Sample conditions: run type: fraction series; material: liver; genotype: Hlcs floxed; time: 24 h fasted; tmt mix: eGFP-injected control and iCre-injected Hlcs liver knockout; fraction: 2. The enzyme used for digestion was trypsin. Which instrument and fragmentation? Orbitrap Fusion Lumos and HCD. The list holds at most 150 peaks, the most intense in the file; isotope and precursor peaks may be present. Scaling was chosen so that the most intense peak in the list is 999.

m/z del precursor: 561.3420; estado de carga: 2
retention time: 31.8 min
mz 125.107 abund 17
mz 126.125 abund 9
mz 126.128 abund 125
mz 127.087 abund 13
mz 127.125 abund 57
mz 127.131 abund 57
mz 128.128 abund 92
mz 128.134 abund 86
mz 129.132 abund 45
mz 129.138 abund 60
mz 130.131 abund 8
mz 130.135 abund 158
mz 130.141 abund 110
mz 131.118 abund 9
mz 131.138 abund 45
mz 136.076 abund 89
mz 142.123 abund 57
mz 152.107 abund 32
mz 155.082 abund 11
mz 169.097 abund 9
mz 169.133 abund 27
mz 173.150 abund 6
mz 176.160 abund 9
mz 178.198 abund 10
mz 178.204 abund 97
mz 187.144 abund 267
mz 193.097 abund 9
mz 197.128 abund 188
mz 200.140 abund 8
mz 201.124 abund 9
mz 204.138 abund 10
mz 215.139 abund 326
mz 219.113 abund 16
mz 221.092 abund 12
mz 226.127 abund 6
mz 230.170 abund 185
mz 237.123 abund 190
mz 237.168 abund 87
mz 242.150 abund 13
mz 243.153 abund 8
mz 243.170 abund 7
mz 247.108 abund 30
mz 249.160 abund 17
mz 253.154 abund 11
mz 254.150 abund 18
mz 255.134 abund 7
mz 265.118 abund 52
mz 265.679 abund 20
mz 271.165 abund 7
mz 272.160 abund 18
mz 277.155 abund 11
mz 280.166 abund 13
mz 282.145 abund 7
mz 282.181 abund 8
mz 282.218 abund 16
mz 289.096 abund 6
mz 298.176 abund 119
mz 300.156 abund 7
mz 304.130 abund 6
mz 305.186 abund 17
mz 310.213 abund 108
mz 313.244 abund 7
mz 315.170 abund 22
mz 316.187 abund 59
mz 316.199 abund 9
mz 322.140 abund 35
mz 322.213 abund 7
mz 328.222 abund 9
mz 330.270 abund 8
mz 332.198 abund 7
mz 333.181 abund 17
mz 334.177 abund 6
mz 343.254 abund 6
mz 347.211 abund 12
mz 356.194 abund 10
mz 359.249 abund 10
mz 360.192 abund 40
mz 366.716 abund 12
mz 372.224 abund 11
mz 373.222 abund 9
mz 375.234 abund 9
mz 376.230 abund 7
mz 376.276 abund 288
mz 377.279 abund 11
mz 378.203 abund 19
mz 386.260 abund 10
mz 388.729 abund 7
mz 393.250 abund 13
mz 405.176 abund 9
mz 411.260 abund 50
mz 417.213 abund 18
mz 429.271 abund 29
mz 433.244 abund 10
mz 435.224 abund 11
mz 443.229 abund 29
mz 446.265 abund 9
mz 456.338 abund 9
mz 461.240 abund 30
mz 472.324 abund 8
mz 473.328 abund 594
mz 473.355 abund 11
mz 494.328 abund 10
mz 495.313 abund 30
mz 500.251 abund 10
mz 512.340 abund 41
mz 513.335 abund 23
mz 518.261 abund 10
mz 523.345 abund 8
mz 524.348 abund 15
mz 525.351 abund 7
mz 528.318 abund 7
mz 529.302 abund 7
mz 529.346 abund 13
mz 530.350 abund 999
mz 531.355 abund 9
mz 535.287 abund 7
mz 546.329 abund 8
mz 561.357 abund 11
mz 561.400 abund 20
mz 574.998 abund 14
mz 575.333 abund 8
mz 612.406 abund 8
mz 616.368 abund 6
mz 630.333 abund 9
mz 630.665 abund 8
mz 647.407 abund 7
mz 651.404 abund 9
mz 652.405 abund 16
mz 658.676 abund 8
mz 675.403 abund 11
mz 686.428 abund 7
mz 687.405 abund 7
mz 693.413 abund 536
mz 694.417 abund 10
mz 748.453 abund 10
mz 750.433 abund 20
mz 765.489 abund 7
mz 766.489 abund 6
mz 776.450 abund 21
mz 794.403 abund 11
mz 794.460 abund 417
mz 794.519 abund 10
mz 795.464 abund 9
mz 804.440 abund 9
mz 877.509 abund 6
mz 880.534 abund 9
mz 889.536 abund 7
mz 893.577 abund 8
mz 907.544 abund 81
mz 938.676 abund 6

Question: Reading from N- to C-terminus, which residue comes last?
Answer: Lysine, written K.

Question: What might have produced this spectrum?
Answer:
  LTITYGPK(+229.16) (confidence 99%)

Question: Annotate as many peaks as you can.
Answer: 376.276 = y1 | 473.328 = y2 | 530.350 = y3 | 693.413 = y4 | 347.211 = y4(2+) | 794.460 = y5 | 907.544 = y6 | 215.139 = b2 | 328.222 = b3 | 429.271 = b4 | 359.249 = y1-NH3 | 512.340 = y3-H2O | 675.403 = y4-H2O | 776.450 = y5-H2O | 388.729 = y5-H2O(2+) | 889.536 = y6-H2O | 197.128 = b2-H2O | 310.213 = b3-H2O | 411.260 = b4-H2O | 187.144 = a2 | 127.087 = int GP-CO | 155.082 = int GP | 193.097 = int YG-CO | 221.092 = int YG | 237.123 = int TY-CO | 247.108 = int TY-H2O | 265.118 = int TY | 298.176 = int TIT-H2O | 304.130 = int TYG-H2O | 316.187 = int TIT | 322.140 = int TYG | 360.192 = int ITY-H2O | 378.203 = int ITY | 435.224 = int ITYG | 136.076 = immonium Y | 230.170 = cleaved tag | 126.125 = tag reporter | 126.128 = tag reporter | 127.125 = tag reporter | 127.131 = tag reporter | 128.128 = tag reporter | 128.134 = tag reporter | 129.132 = tag reporter | 129.138 = tag reporter | 130.131 = tag reporter | 130.135 = tag reporter | 130.141 = tag reporter | 131.138 = tag reporter | 377.279 = y1 13C | 531.355 = y3 13C | 694.417 = y4 13C | 795.464 = y5 13C

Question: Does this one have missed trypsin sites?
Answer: No missed cleavages.

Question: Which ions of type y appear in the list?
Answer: y1, y2, y3, y4, y5 and y6.